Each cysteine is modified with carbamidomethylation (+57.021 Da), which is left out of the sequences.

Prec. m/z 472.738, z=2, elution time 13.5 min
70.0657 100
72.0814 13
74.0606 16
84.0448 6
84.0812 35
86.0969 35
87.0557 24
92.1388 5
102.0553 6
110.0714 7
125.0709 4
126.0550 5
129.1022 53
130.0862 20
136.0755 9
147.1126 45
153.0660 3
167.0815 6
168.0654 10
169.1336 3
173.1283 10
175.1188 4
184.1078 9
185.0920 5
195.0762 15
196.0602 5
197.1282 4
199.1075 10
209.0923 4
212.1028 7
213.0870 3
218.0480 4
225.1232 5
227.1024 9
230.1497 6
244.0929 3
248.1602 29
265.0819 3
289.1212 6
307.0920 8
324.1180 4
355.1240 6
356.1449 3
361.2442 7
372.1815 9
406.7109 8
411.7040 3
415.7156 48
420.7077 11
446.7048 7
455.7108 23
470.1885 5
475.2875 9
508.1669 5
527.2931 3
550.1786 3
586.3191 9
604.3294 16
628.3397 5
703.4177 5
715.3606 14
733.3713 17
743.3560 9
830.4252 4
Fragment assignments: [(147.11, "y(1)"), (248.16, "y(2)"), (361.24, "y(3)"), (475.29, "y(4)"), (604.33, "y(5)"), (733.37, "y(6)"), (830.43, "y(7)"), (415.72, "y(7)²⁺"), (212.10, "b(2)"), (470.19, "b(4)"), (129.10, "y(1)-H2O"), (130.09, "y(1)-NH3"), (230.15, "y(2)-H2O"), (586.32, "y(5)-H2O"), (715.36, "y(6)-H2O"), (406.71, "y(7)-H2O²⁺"), (195.08, "b(2)-NH3"), (324.12, "b(3)-NH3"), (87.06, "a(1)"), (184.11, "a(2)"), (199.11, "internal PE-CO"), (209.09, "internal PE-H2O"), (227.10, "internal PE"), (244.09, "internal EN"), (356.14, "internal PEE"), (70.07, "immonium P"), (74.06, "immonium T"), (84.04, "immonium E-H2O"), (84.08, "immonium K-NH3"), (86.10, "immonium L/I"), (102.06, "immonium E")]
Candidate sequences: {"NPEENLTK": 0.99}
Mods: none; Elemental formula: C39H65N11O16; Theoretical neutral mass: 943.4611 Da; Bond coverage: 7 of 7; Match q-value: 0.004; Observed mass: 943.461 Da; Peptide ends: one end was not made by the enzyme; Order not shown by the fragments: none

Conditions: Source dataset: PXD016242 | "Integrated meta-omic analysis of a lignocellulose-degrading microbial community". Experimental condition: organism: SEM1b microbial consortium (Ruminiclostridium thermocellum, Coprothermobacter proteolyticus, Methanothermobacter thermautotrophicus and others); material: cells from culture; medium: spruce cellulose medium; time: 23 h. Digested with trypsin. How were the spectra acquired? On Q Exactive, using HCD.